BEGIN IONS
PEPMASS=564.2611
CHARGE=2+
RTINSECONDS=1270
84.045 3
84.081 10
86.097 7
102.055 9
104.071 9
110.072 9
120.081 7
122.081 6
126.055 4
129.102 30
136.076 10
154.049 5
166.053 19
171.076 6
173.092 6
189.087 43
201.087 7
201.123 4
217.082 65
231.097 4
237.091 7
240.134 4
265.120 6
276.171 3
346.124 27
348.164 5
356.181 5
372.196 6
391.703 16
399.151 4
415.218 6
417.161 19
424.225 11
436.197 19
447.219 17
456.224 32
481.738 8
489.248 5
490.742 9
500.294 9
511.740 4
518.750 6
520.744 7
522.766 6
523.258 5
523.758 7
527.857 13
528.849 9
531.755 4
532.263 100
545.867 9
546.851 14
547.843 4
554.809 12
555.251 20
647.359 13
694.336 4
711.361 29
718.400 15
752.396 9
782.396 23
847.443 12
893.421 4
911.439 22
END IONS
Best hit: SEEAFKNRM[Oxidation]
P(correct): 99%
Runners-up: -
Modifications: oxidation on M9 | Theoretical neutral mass: 1126.5077 Da | Error: -0.1 ppm | Matched intensity: 72% | Protein match: Mortality factor 4-like protein 2 (MORF4L2, Q15014)
Assigned peaks: 532.26 (parent-CH4SO++) | 217.08 (b2) | 189.09 (a2) | 456.22 (y7++) | 711.36 (y5) | 346.12 (b3) | 782.40 (y6) | 911.44 (y7) | 555.25 (parent-H2O++) | 166.05 (y1) | 417.16 (b4) | 436.20 (y3) | 447.22 (y7-H2O++) | 391.70 (y6++) | 718.40 (y6-CH4SO) | 647.36 (y5-CH4SO) | 847.44 (y7-CH4SO) | 424.23 (y7-CH4SO++) | 84.08 (imm(K-NH3)) | 102.06 (imm(E)) | 500.29 (y4-CH4SO) | 481.74 (b8++) | 520.74 (y8++) | 201.09 (int(EA)) | 120.08 (imm(F)) | 372.20 (y3-CH4SO) | 173.09 (int(EA-CO)) | 356.18 (y5++) | 399.15 (b4-H2O) | 694.34 (y5-NH3) | 511.74 (y8-H2O++) | 893.42 (y7-H2O) | 84.05 (imm(E-H2O)) | 276.17 (int(FK))

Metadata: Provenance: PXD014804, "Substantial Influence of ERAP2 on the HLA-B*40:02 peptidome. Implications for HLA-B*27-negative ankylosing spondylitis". The sample was sourced from Homo sapiens. Sample details: strain: HMy2.C1R transfected with HLA-B*40:02; material: B lymphoblastoid cells; extract: HLA class I-bound peptides (W6/32 immunoaffinity, acid elution). The peptides under study were measured in the absence of a protease digestion step. These are HCD spectra acquired on Q Exactive.